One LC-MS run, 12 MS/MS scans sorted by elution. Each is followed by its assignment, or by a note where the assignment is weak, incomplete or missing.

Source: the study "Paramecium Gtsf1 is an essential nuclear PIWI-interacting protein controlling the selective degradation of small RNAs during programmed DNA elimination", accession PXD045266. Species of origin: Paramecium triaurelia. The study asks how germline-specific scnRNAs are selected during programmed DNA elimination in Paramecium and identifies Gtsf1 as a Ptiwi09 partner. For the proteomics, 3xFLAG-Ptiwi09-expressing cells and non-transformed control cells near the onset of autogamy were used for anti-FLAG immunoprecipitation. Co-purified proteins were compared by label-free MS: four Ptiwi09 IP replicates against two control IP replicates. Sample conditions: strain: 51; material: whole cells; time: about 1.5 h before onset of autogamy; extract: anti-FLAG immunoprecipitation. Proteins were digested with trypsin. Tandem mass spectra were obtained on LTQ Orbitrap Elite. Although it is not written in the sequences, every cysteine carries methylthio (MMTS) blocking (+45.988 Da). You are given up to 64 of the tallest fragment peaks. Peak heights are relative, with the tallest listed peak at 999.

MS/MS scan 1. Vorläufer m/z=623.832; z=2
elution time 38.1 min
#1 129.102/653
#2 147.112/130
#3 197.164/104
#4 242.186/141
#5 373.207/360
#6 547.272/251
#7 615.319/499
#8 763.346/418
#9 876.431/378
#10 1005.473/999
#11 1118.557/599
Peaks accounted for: 147.112 [y1]; 373.207 [y3]; 547.272 [y5]; 763.346 [y7]; 876.431 [y8]; 1005.473 [y9]; 1118.557 [y10]; 242.186 [b2]; 129.102 [y1-H2O]; 615.319 [prec-NH3^2+]
What it could be:
1. KLEITDSSPEK, 99%

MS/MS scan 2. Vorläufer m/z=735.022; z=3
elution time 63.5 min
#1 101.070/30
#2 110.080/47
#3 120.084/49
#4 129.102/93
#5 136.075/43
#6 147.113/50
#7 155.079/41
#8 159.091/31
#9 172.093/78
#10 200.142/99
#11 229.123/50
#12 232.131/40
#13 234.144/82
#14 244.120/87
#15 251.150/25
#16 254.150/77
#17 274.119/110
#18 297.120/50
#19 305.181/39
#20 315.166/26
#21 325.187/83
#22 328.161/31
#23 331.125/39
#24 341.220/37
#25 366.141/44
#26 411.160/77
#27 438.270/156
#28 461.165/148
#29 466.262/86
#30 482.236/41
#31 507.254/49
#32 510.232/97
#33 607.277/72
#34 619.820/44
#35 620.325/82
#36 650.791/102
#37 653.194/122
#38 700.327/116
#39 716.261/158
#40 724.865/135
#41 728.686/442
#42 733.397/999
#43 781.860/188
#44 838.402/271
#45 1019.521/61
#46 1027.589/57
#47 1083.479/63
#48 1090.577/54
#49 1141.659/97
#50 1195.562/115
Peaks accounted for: 147.113 [y1]; 234.144 [y2]; 305.181 [y3]; 607.277 [y10^2+]; 650.791 [y11^2+]; 700.327 [y12^2+]; 781.860 [y13^2+]; 838.402 [y14^2+]; 129.102 [y1-H2O]; 297.120 [b3-NH3]; 411.160 [b4-NH3]; 510.232 [b5-NH3]; 101.070 [a1]; 728.686 [prec-H2O^3+]; 328.161 [int. NNV]; 136.075 [Imm-Y]
What it could be:
1. QANNVLYVSHDYYQTTASK via the M+1 peak, 90%

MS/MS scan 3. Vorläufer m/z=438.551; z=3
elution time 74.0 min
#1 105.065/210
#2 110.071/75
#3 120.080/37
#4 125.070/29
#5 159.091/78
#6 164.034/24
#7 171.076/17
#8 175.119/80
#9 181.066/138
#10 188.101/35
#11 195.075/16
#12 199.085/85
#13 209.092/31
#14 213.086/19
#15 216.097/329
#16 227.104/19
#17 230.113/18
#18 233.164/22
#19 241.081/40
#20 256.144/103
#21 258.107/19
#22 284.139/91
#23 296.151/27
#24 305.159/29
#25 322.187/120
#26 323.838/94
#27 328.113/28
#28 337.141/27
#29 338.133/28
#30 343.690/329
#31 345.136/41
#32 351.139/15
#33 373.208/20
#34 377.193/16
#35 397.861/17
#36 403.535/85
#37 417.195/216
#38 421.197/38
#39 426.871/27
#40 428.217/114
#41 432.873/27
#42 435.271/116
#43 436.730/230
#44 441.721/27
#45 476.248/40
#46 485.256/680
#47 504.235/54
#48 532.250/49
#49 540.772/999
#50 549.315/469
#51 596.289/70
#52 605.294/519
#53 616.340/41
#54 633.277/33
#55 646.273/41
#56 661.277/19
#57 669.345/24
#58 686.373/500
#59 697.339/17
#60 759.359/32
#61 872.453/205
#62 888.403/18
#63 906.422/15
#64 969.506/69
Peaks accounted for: 175.119 [y1]; 322.187 [y2]; 435.271 [y3]; 549.315 [y4]; 686.373 [y5]; 343.690 [y5^2+]; 872.453 [y6]; 436.730 [y6^2+]; 969.506 [y7]; 485.256 [y7^2+]; 323.838 [y7^3+]; 216.097 [b2]; 305.159 [y2-NH3]; 669.345 [y5-NH3]; 428.217 [y6-NH3^2+]; 540.772 [y8-H2O^2+]; 605.294 [y9-NH3^2+]; 328.113 [b3-NH3]; 188.101 [a2]; 432.873 [prec-NH3^3+]; 209.092 [int. EP-H2O]; 227.104 [int. EP]; 230.113 [int. QE-CO]; 256.144 [int. PW-CO]; 258.107 [int. QE]; 284.139 [int. PW]; 421.197 [int. PWH]; 110.071 [Imm-H]; 120.080 [Imm-F]; 159.091 [Imm-W]
What it could be:
1. SQEPWHNIFR, 99%

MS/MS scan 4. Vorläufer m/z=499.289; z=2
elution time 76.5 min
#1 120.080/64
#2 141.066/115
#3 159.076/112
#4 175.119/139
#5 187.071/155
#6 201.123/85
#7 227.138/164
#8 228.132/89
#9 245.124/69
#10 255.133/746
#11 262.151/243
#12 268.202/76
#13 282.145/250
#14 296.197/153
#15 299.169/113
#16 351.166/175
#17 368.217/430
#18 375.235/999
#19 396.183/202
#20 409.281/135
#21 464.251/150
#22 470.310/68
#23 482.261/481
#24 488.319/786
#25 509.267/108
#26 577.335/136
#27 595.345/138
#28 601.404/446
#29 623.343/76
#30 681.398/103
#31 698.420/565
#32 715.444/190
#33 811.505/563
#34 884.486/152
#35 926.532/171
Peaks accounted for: 175.119 [y1]; 262.151 [y2]; 375.235 [y3]; 488.319 [y4]; 601.404 [y5]; 698.420 [y6]; 811.505 [y7]; 926.532 [y8]; 187.071 [b2]; 623.343 [b6]; 245.124 [y2-NH3]; 470.310 [y4-H2O]; 681.398 [y6-NH3]; 282.145 [b3-H2O]; 159.076 [a2]; 595.345 [a6]; 201.123 [int. IS]
What it could be:
1. ADLN[Ammonia-loss]IIISR, 75%

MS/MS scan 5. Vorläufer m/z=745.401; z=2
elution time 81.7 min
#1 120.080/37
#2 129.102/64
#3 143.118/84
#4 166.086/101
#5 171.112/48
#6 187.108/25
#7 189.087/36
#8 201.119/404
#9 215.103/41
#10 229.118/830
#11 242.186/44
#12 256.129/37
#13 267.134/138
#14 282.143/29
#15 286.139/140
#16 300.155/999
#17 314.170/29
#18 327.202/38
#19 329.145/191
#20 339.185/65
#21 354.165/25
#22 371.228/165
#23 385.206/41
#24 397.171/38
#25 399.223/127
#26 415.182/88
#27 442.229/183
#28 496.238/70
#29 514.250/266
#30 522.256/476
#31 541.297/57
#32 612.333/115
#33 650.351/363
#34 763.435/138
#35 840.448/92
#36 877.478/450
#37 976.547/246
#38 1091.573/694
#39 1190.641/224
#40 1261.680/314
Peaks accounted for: 166.086 [y1]; 267.134 [y2]; 354.165 [y3]; 522.256 [y5]; 650.351 [y6]; 763.435 [y7]; 877.478 [y8]; 976.547 [y9]; 1091.573 [y10]; 1190.641 [y11]; 1261.680 [y12]; 229.118 [b2]; 300.155 [b3]; 399.223 [b4]; 514.250 [b5]; 840.448 [b8]; 612.333 [b12^2+]; 282.143 [b3-H2O]; 496.238 [b5-H2O]; 371.228 [a4]; 143.118 [int. AV-CO]; 171.112 [int. AV]; 187.108 [int. VD-CO]; 189.087 [int. ST]; 215.103 [int. VD]; 242.186 [int. LK]; 256.129 [int. PAS]; 286.139 [int. AVD]; 314.170 [int. VDV]; 327.202 [int. VNL]; 329.145 [int. DVN]; 385.206 [int. AVDV]; 415.182 [int. EAVD]; 442.229 [int. DVNL]; 120.080 [Imm-F]
What it could be:
1. VEAVDVNLKPASTF, 99%

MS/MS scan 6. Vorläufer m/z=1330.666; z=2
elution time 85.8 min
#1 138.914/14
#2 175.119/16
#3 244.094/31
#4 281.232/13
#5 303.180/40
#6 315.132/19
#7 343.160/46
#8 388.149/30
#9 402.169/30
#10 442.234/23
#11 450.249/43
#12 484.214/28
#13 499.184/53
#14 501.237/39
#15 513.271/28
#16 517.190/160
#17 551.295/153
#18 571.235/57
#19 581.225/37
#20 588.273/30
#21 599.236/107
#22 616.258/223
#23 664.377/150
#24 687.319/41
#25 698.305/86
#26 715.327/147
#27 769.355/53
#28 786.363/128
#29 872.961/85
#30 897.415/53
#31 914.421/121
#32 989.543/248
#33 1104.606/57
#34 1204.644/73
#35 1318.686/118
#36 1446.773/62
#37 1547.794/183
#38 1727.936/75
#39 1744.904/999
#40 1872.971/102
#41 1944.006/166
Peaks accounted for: 175.119 [y1]; 303.180 [y2]; 450.249 [y3]; 551.295 [y4]; 664.377 [y5]; 989.543 [y8]; 1204.644 [y10]; 1318.686 [y11]; 1744.904 [y15]; 872.961 [y15^2+]; 1872.971 [y16]; 1944.006 [y17]; 388.149 [b4]; 517.190 [b5]; 616.258 [b6]; 715.327 [b7]; 786.363 [b8]; 914.421 [b9]; 499.184 [b5-H2O]; 599.236 [b6-NH3]; 698.305 [b7-NH3]; 244.094 [int. NE]; 315.132 [int. ANE]; 343.160 [int. NEV]; 442.234 [int. NEVV]
What it could be:
1. DSANEVVAQPVTQ[Deamidated]NTNPEVITFQR via the M+2 peak, 60%
2. DSANEVVAQPVTQN[Deamidated]TNPEVITFQR via the M+2 peak, 15%
3. DSANEVVAQPVTQNTNPEVITFQR via the M+3 peak, 10%

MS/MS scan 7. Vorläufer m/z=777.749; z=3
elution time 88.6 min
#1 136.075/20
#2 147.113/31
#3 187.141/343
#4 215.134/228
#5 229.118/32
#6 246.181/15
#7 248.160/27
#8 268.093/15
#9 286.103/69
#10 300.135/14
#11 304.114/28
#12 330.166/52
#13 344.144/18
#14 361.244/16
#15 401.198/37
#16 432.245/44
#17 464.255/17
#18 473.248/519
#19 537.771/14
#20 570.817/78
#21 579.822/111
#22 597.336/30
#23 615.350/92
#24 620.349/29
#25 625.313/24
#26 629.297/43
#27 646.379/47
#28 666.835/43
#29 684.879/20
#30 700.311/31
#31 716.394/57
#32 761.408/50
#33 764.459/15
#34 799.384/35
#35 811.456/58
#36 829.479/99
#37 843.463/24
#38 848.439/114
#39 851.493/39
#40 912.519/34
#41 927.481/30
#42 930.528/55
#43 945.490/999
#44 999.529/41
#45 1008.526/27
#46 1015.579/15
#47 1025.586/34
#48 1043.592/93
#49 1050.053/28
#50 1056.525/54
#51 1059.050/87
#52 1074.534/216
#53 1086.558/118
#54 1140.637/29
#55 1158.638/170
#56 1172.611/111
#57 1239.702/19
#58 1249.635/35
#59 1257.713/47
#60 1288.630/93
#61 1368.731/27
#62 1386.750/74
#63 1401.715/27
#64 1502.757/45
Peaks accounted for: 147.113 [y1]; 246.181 [y2]; 432.245 [y4]; 646.379 [y6]; 761.408 [y7]; 848.439 [y8]; 945.490 [y9]; 473.248 [y9^2+]; 1074.534 [y10]; 537.771 [y10^2+]; 1288.630 [y12]; 1401.715 [y13]; 1502.757 [y14]; 1008.526 [y18^2+]; 1059.050 [y19^2+]; 615.350 [b5]; 716.394 [b6]; 829.479 [b7]; 930.528 [b8]; 1158.638 [b10]; 579.822 [b10^2+]; 1257.713 [b11]; 1386.750 [b12]; 927.481 [y9-H2O]; 1056.525 [y10-H2O]; 999.529 [y18-H2O^2+]; 1050.053 [y19-H2O^2+]; 597.336 [b5-H2O]; 912.519 [b8-H2O]; 1140.637 [b10-H2O]; 570.817 [b10-H2O^2+]; 1239.702 [b11-H2O]; 620.349 [b11-H2O^2+]; 1368.731 [b12-H2O]; 684.879 [b12-H2O^2+]; 229.118 [int. LD]; 286.103 [int. SDT-H2O]; 304.114 [int. SDT]; 330.166 [int. TLD]; 344.144 [int. DVE]
What it could be:
1. TLTGK[GG]TITLDVEPSDTIDAVK, 75%

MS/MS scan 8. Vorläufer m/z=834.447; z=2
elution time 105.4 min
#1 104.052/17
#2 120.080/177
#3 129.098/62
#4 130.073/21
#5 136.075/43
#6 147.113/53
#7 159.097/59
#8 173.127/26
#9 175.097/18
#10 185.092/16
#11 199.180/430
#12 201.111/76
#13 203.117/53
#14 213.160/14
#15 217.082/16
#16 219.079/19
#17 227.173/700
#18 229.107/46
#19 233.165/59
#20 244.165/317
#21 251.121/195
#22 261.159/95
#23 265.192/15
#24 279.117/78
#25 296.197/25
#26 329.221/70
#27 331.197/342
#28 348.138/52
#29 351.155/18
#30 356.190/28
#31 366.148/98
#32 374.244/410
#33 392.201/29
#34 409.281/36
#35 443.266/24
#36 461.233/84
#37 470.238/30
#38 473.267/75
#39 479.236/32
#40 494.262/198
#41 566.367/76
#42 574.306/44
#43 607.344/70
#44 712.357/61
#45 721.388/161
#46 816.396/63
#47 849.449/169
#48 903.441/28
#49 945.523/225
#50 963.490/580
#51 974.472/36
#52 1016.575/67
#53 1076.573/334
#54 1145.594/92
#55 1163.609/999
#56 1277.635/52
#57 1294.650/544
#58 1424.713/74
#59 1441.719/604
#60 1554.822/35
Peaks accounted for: 147.113 [y1]; 244.165 [y2]; 331.197 [y3]; 494.262 [y4]; 607.344 [y5]; 721.388 [y6]; 849.449 [y7]; 963.490 [y8]; 1076.573 [y9]; 1163.609 [y10]; 1294.650 [y11]; 1441.719 [y12]; 227.173 [b2]; 374.244 [b3]; 1424.713 [b12]; 1145.594 [y10-H2O]; 1277.635 [y11-NH3]; 712.357 [y12-H2O^2+]; 574.306 [b5-H2O]; 199.180 [a2]; 185.092 [int. SP]; 219.079 [int. MS]; 233.165 [int. LF-CO]; 251.121 [int. FM-CO]; 261.159 [int. LF]; 279.117 [int. FM]; 348.138 [int. FMS-H2O]; 366.148 [int. FMS]; 392.201 [int. LFM]; 470.238 [int. LNQN]; 479.236 [int. LFMS]; 104.052 [Imm-M]; 120.080 [Imm-F]; 136.075 [Imm-Y]
What it could be:
1. ILFMSLNQNIYSPK, 99%

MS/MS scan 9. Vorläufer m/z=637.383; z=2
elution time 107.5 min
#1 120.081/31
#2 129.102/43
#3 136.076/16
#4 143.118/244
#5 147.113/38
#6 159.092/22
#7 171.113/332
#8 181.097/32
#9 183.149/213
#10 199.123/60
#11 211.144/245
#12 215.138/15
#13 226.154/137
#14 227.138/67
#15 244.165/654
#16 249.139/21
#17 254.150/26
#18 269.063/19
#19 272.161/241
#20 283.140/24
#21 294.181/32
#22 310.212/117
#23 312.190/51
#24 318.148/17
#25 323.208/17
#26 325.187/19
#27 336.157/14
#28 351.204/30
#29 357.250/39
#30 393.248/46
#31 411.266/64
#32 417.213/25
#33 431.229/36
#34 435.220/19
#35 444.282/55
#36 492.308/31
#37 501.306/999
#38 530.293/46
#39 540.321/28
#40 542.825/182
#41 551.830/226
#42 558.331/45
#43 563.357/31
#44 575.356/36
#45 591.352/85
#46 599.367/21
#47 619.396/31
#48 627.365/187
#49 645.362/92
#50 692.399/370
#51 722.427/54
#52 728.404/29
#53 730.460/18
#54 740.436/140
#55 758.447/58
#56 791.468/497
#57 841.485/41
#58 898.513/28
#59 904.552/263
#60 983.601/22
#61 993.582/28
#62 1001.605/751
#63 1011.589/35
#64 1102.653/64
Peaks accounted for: 147.113 [y1]; 244.165 [y2]; 357.250 [y3]; 444.282 [y4]; 591.352 [y5]; 692.399 [y6]; 791.468 [y7]; 904.552 [y8]; 1001.605 [y9]; 501.306 [y9^2+]; 1102.653 [y10]; 551.830 [y10^2+]; 171.113 [b2]; 272.161 [b3]; 129.102 [y1-H2O]; 226.154 [y2-H2O]; 227.138 [y2-NH3]; 983.601 [y9-H2O]; 542.825 [y10-H2O^2+]; 599.367 [y11-H2O^2+]; 254.150 [b3-H2O]; 351.204 [b4-H2O]; 563.357 [b6-H2O]; 898.513 [b9-H2O]; 1011.589 [b10-H2O]; 143.118 [a2]; 183.149 [int. PL-CO]; 211.144 [int. PL]; 215.138 [int. LT]; 294.181 [int. LTP-H2O]; 310.212 [int. PLV]; 312.190 [int. LTP]; 336.157 [int. TFS]; 558.331 [int. PLVTF]; 645.362 [int. PLVTFS]; 120.081 [Imm-F]
What it could be:
1. GLTPLVTFSIPK via the M+1 peak, 99%

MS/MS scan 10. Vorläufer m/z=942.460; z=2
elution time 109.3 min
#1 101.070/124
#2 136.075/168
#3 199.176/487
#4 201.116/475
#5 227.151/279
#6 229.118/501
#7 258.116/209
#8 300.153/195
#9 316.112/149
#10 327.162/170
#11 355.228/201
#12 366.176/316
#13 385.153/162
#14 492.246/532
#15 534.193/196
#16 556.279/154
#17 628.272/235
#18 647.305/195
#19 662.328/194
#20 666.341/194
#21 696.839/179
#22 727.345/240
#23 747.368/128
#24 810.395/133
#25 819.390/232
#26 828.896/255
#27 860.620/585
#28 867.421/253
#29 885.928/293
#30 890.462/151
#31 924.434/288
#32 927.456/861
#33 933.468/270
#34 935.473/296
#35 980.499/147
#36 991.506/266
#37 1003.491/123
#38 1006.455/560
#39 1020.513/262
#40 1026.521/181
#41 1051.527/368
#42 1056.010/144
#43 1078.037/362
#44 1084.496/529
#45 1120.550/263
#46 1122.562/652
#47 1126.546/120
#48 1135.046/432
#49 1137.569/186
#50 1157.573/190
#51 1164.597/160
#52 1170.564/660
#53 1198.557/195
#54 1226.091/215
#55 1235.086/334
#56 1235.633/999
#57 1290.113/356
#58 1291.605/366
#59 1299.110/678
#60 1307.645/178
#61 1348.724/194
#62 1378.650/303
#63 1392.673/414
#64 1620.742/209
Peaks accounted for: 492.246 [y4]; 1157.573 [y10]; 229.118 [b2]; 366.176 [b3]; 628.272 [b5]; 727.345 [b6]; 647.305 [b11^2+]; 1392.673 [b12]; 696.839 [b12^2+]; 819.390 [y14-H2O^2+]; 101.070 [Imm-Q]
What it could be:
1. DIHFDVPANHFVPTQF, 70%

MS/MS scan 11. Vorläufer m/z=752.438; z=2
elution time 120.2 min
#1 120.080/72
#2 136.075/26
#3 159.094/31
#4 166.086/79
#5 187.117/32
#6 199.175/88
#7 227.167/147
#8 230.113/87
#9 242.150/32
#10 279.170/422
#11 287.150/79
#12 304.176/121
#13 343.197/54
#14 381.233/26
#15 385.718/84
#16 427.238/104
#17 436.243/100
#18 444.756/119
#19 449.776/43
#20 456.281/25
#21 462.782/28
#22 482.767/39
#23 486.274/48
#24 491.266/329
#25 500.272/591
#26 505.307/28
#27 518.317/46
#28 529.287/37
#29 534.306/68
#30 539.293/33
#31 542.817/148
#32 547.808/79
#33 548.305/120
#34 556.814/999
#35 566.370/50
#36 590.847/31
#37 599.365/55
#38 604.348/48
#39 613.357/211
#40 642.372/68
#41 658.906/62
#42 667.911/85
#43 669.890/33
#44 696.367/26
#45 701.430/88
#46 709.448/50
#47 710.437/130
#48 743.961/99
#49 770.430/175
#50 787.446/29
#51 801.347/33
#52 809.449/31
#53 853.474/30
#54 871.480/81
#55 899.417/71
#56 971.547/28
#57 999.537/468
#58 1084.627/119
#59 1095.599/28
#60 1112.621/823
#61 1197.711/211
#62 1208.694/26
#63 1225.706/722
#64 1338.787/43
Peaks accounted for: 166.086 [y1]; 279.170 [y2]; 304.176 [b2]; 529.287 [b4]; 642.372 [b5]; 770.430 [b6]; 385.718 [b6^2+]; 871.480 [b7]; 436.243 [b7^2+]; 999.537 [b8]; 500.272 [b8^2+]; 1112.621 [b9]; 556.814 [b9^2+]; 1225.706 [b10]; 613.357 [b10^2+]; 1338.787 [b11]; 287.150 [b2-NH3]; 853.474 [b7-H2O]; 427.238 [b7-H2O^2+]; 491.266 [b8-H2O^2+]; 1095.599 [b9-NH3]; 547.808 [b9-H2O^2+]; 548.305 [b9-NH3^2+]; 604.348 [b10-H2O^2+]; 971.547 [a8]; 1084.627 [a9]; 1197.711 [a10]; 230.113 [int. QT]; 242.150 [int. QL]; 343.197 [int. LQT]; 456.281 [int. TQLI]; 696.367 [int. PQLQTQ]; 120.080 [Imm-F]
What it could be:
1. FRPQLQTQLILF, 99%

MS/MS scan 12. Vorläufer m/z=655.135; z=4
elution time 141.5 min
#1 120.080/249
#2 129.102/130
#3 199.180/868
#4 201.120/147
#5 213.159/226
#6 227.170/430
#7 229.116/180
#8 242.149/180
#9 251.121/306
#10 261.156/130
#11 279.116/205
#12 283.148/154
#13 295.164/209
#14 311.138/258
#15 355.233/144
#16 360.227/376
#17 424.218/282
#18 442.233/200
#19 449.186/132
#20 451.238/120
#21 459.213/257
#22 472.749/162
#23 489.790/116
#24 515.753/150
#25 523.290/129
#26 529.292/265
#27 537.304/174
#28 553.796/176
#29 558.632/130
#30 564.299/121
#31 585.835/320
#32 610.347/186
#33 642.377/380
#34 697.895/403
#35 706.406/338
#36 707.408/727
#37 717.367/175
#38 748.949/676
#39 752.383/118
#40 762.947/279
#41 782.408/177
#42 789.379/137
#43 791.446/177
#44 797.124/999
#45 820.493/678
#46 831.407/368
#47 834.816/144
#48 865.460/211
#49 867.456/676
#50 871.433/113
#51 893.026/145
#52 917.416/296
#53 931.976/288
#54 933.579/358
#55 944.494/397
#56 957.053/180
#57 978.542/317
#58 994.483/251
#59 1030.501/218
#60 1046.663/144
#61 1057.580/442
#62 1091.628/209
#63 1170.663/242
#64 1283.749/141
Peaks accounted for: 717.367 [y5]; 831.407 [y6]; 944.494 [y7]; 472.749 [y7^2+]; 1057.580 [y8]; 529.292 [y8^2+]; 1170.663 [y9]; 585.835 [y9^2+]; 1283.749 [y10]; 642.377 [y10^2+]; 706.406 [y11^2+]; 762.947 [y12^2+]; 893.026 [y14^2+]; 957.053 [y15^2+]; 797.124 [y19^3+]; 834.816 [y20^3+]; 978.542 [b8]; 1091.628 [b9]; 697.895 [y11-NH3^2+]; 199.180 [a2]; 242.149 [int. IQ]; 355.233 [int. LIQ]; 120.080 [Imm-F]
What it could be:
1. LIANYKQFLIQLIILNHELYR via the M+2 peak, 99%